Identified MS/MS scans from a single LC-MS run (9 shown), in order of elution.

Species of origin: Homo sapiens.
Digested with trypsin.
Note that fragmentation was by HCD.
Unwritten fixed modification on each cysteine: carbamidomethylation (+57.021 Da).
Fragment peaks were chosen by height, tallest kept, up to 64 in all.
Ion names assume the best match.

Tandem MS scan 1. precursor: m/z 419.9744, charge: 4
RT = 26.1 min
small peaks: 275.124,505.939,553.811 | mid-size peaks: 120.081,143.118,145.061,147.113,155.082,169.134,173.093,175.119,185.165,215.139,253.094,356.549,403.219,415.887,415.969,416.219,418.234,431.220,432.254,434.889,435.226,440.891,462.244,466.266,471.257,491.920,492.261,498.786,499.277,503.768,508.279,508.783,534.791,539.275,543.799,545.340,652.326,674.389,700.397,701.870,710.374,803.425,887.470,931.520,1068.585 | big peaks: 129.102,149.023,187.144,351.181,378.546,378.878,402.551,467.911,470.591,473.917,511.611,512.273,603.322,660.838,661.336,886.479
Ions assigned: 129.102 -> y1-H2O, 145.061 -> b1, 147.113 -> y1, 402.551 -> y9+++, 403.219 -> HHK internal, 415.887 -> b10+++, 416.219 -> b10+++ isotope, 432.254 -> y3, 440.891 -> y10+++, 466.266 -> y7++, 473.917 -> y11+++, 511.611 -> y12+++, 534.791 -> y8++, 545.340 -> y4, 603.322 -> y9++, 652.326 -> y10-NH3++, 660.838 -> y10++, 661.336 -> y10++ isotope, 674.389 -> y5, 701.870 -> y11-NH3++, 710.374 -> y11++, 803.425 -> y6, 931.520 -> y7, 1068.585 -> y8
Peptide call: (+43.01)-TLVDHHKEELERK - confident
Modified residues: carbamylation on the N-terminus
Elemental formula: C71H117N23O24
Monoisotopic mass: 1675.8642 Da

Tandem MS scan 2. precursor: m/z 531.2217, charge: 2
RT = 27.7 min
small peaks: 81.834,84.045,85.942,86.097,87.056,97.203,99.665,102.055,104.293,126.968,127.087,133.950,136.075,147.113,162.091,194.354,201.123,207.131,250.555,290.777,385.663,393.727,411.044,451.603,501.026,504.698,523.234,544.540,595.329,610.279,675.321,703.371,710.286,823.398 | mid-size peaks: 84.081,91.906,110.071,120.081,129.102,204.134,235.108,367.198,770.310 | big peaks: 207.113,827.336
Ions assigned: 84.045 -> imm. E-H2O, 84.081 -> imm. K-NH3, 87.056 -> imm. N, 102.055 -> imm. E, 120.081 -> imm. F, 129.102 -> y1-H2O, 136.075 -> imm. Y, 147.113 -> y1, 204.134 -> y2, 207.113 -> a2, 235.108 -> b2, 367.198 -> y3, 385.663 -> y6++, 610.279 -> y5, 770.310 -> y6, 827.336 -> y7
Peptide call: SFGCNEYGK - confident
Modified residues: only the fixed ones
Elemental formula: C45H64N12O16S
Monoisotopic mass: 1060.4284 Da

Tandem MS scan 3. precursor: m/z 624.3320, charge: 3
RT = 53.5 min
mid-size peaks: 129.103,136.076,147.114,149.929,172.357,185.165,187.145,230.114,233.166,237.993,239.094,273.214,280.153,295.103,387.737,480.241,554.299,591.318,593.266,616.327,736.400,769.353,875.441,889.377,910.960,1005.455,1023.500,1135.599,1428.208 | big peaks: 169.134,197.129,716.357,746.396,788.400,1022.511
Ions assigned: 129.103 -> y1-H2O, 147.114 -> y1, 169.134 -> a2, 197.129 -> b2, 591.318 -> b6-NH3, 736.400 -> b7, 746.396 -> y6, 788.400 -> y13++, 875.441 -> y7, 1022.511 -> y8, 1135.599 -> y9
Peptide call: VPVPSQQLFEPSRVCK - fairly confident
Modified residues: only the fixed ones
Elemental formula: C83H135N23O24S
Monoisotopic mass: 1869.9771 Da

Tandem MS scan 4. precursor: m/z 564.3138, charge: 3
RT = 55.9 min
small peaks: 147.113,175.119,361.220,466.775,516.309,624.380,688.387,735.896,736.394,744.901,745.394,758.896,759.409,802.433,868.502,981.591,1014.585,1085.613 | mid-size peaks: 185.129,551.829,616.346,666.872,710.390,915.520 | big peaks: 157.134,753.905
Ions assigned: 157.134 -> a2, 175.119 -> y1, 185.129 -> b2, 466.775 -> y7++, 516.309 -> y8++, 551.829 -> y9++, 616.346 -> y10++, 666.872 -> y11++, 688.387 -> y5-NH3, 710.390 -> y12++, 744.901 -> y13-H2O++, 745.394 -> y13-NH3++, 753.905 -> y13++, 802.433 -> y6-NH3, 915.520 -> y7-NH3, 1014.585 -> y8-NH3, 1085.613 -> y9-NH3
Peptide call: AISSTEAVLNNRFIR - confident
Modified residues: none
Elemental formula: C73H123N23O23
Monoisotopic mass: 1689.9162 Da

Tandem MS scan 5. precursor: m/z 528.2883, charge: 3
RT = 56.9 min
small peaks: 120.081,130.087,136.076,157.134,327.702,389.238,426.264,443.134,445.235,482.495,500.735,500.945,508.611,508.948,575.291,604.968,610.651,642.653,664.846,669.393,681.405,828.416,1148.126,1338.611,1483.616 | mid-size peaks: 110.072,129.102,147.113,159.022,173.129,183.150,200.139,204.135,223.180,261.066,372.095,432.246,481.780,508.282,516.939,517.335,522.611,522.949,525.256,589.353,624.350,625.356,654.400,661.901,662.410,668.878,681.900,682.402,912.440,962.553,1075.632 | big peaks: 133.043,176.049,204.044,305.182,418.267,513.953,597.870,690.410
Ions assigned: 110.072 -> imm. H, 129.102 -> y1-H2O, 130.087 -> y1-NH3, 133.043 -> imm. C(cam), 147.113 -> y1, 176.049 -> a1, 204.044 -> b1, 204.135 -> y2, 261.066 -> b2, 305.182 -> y3, 327.702 -> y6++, 372.095 -> b3-NH3, 418.267 -> y4, 443.134 -> b4-NH3, 517.335 -> y5, 522.611 -> precursor-NH3+++, 522.949 -> precursor-NH3+++ isotope, 525.256 -> b9-NH3++, 589.353 -> y11-NH3++, 597.870 -> y11++, 654.400 -> y6, 661.901 -> y12++, 681.405 -> y13-H2O++, 681.900 -> y13-NH3++, 690.410 -> y13++, 828.416 -> b7, 912.440 -> b8-NH3
Peptide call: (+43.01)-CGQAVRLTHVLTGK - confident
Modified residues: carbamylation on the N-terminus
Elemental formula: C66H115N23O20S
Monoisotopic mass: 1581.8409 Da

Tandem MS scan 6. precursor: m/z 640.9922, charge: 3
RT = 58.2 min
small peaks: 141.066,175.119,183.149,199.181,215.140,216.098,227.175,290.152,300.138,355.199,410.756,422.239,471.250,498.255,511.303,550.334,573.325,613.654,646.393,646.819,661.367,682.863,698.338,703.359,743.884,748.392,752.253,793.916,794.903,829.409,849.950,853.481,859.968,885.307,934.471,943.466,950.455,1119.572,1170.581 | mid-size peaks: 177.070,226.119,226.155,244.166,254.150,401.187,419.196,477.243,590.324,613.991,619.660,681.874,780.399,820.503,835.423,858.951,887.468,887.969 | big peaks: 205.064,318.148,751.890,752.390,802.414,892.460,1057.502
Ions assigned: 141.066 -> b2-CH4SO, 175.119 -> y1, 177.070 -> a2, 205.064 -> b2, 215.140 -> LT internal, 216.098 -> SQ internal, 254.150 -> b3-CH4SO, 290.152 -> a3, 300.138 -> b3-H2O, 318.148 -> b3, 355.199 -> b4-CH4SO, 401.187 -> b4-H2O, 419.196 -> b4, 477.243 -> y4, 590.324 -> y5, 619.660 -> precursor-CH4SO+++, 646.819 -> y11++, 661.367 -> y6, 703.359 -> y12++, 748.392 -> y7, 751.890 -> y13++, 752.390 -> y13++ isotope, 802.414 -> y14++, 835.423 -> y8, 849.950 -> y15-H2O++, 858.951 -> y15++, 887.468 -> y16++, 887.969 -> y16++ isotope, 950.455 -> y9
Peptide call: M(+15.99)GLTPLWRDSSALSSQR - confident
Modified residues: oxidation on M1
Elemental formula: C81H133N25O27S
Monoisotopic mass: 1919.9523 Da

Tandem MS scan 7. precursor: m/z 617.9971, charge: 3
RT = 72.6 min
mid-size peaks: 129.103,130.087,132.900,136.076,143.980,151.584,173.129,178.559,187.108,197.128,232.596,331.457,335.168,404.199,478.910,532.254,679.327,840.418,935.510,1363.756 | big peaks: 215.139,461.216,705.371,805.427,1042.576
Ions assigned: 129.103 -> y1-H2O, 130.087 -> y1-NH3, 136.076 -> imm. Y, 215.139 -> a2, 404.199 -> y3, 461.216 -> y4, 532.254 -> y5, 679.327 -> y6, 705.371 -> y13++, 805.427 -> y15++, 1042.576 -> b10-H2O
Peptide call: ELSIAIRGYGLFAGPCK - fairly confident
Modified residues: only the fixed ones
Elemental formula: C84H134N22O23S
Monoisotopic mass: 1850.9713 Da

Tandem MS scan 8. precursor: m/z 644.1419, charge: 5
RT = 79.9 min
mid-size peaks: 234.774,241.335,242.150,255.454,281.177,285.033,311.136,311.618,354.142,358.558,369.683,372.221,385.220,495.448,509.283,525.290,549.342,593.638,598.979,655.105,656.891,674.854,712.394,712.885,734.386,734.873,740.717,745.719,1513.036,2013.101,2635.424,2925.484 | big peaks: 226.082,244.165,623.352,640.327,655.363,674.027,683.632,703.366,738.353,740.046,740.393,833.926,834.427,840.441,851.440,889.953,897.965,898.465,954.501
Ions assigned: 226.082 -> b2-H2O, 244.165 -> y2, 354.142 -> b3-H2O, 369.683 -> b6-H2O++, 372.221 -> y3, 385.220 -> DIR internal, 509.283 -> y4, 598.979 -> y15+++, 640.327 -> y5, 703.366 -> b12-NH3++, 734.386 -> y12++, 738.353 -> b6-H2O, 745.719 -> y19+++, 833.926 -> y14++, 840.441 -> y7, 851.440 -> b7-H2O, 897.965 -> y15++, 898.465 -> y15++ isotope, 954.501 -> y16++
Peptide call: ENQDIRLLQAQLQAQKEELQSLMHQPK - fairly confident
Modified residues: none
Elemental formula: C137H230N42O45S
Monoisotopic mass: 3215.6721 Da

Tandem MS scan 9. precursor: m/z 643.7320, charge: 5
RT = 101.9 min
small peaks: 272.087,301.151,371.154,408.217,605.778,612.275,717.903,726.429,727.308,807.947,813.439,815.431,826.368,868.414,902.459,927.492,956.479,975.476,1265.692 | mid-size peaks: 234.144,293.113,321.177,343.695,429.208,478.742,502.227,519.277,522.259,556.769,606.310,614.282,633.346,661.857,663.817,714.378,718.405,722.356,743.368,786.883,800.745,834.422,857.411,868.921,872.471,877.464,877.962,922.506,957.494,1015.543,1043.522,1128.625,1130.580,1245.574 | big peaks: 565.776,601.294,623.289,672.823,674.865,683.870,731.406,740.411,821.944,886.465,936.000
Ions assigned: 234.144 -> y2, 293.113 -> YE internal, 301.151 -> b5++, 321.177 -> y3, 408.217 -> b7++, 429.208 -> y8++, 478.742 -> y9++, 502.227 -> TRED internal, 519.277 -> y5, 522.259 -> y10++, 556.769 -> y11-H2O++, 565.776 -> y11++, 601.294 -> b5, 606.310 -> y6, 614.282 -> y12-H2O++, 623.289 -> y12++, 633.346 -> b11++, 663.817 -> y13-H2O++, 672.823 -> y13++, 674.865 -> b12-H2O++, 683.870 -> b12++, 714.378 -> b6, 722.356 -> y14++, 731.406 -> b13-H2O++, 740.411 -> b13++, 743.368 -> y7, 786.883 -> y15++, 800.745 -> y22+++, 815.431 -> b7, 821.944 -> b14++, 834.422 -> y23+++, 857.411 -> y8, 868.414 -> y16++, 868.921 -> y16++ isotope, 877.464 -> b15-H2O++, 877.962 -> b15-H2O++ isotope, 886.465 -> b15++, 902.459 -> b8, 927.492 -> b16-NH3++, 936.000 -> b16++, 956.479 -> y9, 975.476 -> y18++, 1015.543 -> b9, 1128.625 -> b10, 1245.574 -> y12, 1265.692 -> b11
Peptide call: VTREDITSLLHTIYEVVDSSVNHSPTSSK - confident
Modified residues: none
Elemental formula: C138H224N38O50
Monoisotopic mass: 3213.6154 Da